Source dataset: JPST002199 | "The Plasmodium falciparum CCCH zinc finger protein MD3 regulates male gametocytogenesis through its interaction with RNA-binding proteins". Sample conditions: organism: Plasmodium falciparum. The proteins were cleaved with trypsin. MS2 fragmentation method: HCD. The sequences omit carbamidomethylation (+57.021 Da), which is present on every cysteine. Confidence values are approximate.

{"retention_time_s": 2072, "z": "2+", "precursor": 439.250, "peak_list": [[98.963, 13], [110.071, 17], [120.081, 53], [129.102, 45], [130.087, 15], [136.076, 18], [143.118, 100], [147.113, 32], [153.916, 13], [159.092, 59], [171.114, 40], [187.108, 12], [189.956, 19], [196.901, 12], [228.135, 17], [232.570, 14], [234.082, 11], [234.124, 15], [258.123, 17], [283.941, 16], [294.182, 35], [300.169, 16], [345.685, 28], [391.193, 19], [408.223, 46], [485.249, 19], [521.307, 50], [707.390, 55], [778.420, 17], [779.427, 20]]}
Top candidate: VAWINFK
Est. probability: 0.99
Modified residues: none
Calculated monoisotopic mass: 876.4858 Da
Backbone bonds with an ion: 6 of 6
Observed mass: 876.485 Da
Interpreted peaks:
imm F: 120.081
y1-H2O: 129.102
y1-NH3: 130.087
a2: 143.118
y1: 147.113
imm W: 159.092
b2: 171.114
internal-IN: 228.135
internal-AW: 258.123
y2: 294.182
internal-WI: 300.169
y5-NH3++: 345.685
y3-NH3: 391.193
y3: 408.223
internal-AWIN: 485.249
y4: 521.307
y5: 707.390
y6: 778.420